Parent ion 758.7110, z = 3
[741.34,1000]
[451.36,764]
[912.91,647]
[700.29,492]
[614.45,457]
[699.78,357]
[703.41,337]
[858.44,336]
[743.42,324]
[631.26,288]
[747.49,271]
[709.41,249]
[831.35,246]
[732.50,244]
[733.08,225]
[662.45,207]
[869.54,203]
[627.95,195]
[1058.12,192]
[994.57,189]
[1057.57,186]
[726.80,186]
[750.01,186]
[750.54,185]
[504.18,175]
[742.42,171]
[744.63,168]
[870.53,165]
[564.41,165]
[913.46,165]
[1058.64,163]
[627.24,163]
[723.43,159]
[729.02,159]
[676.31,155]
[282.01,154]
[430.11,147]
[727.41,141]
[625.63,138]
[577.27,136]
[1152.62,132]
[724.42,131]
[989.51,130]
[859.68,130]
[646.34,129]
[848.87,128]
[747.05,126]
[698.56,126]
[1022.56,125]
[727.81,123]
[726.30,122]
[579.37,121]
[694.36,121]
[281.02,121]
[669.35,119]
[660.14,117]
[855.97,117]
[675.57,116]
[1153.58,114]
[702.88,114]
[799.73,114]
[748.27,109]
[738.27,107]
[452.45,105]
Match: (+304.21)-NNEPVMYTYDEYK(+304.21) (99%)
Molecular formula: C90[13C]14H154N18[15N]4O32S
Intensity explained: 33%
Bond coverage: 7 of 12
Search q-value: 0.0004
Protein match: Collagen alpha-1(VIII) chain (COL8A1, P27658)
Residues: 681-693
Species: Homo sapiens
Observed mass: 2273.111 Da
Order not fixed by the main ion series: N1-E3, P4-M6, Y9-D10
Peak annotations:
451.36 y1
452.45 y1 isotope
577.27 b7++
614.45 y2
627.24 b8++
662.45 b3
699.78 b9-H2O++ or y8-H2O++
741.34 b4-H2O
743.42 y3
831.35 b11++
858.44 y4 or b5
989.51 b6
1152.62 b7
1153.58 b7 isotope

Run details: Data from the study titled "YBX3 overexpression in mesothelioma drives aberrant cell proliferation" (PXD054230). The sample was obtained from Homo sapiens. OOPS (AGPC phase partition) interfaces and inputs solubilised in RapiGest, reduced, alkylated, trypsin digested, TMTpro labelled, high-pH reverse-phase fractionated; nano-LC C18 on Orbitrap Eclipse, DDA with TMT MS2/MS3. Recorded for this sample: material: cultured cells; extract: OOPS interface (RNA-bound proteins); mixed conditions: mesothelioma patient-derived cell lines 7T, 8T, 13T and healthy primary control cells. The sample was digested using trypsin. The data were collected using CID fragmentation. MS2 resolution: low (0.5 m/z tolerance).